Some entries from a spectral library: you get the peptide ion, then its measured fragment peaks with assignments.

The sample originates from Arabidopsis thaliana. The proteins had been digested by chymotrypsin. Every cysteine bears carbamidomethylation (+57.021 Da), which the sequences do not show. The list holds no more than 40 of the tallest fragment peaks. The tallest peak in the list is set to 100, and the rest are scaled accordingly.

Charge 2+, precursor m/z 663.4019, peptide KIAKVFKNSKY
* 310.175|1 y2+
* 441.320|2 b4+
* 500.799|1
* 511.251|2 y4+
* 540.392|1 b5+
* 542.823|2
* 564.357|4 b10-NH3++
* 581.876|3
* 605.339|2
* 646.888|1
* 654.392|1 parent-H2O++
* 654.909|1
* 687.443|2
* 704.408|2
* 786.416|2 y6+
* 885.484|3 y7+
* 903.538|2
* 903.566|1
* 1013.576|1 y8+
* 1084.621|5 y9+
* 1144.724|16 b10+
* 1197.703|3 y10+
* 1308.767|6
* 1324.727|5
* 1325.800|100 parent+
* 1326.682|6
* 1327.628|3
* 1327.746|5
Match confidence: 99%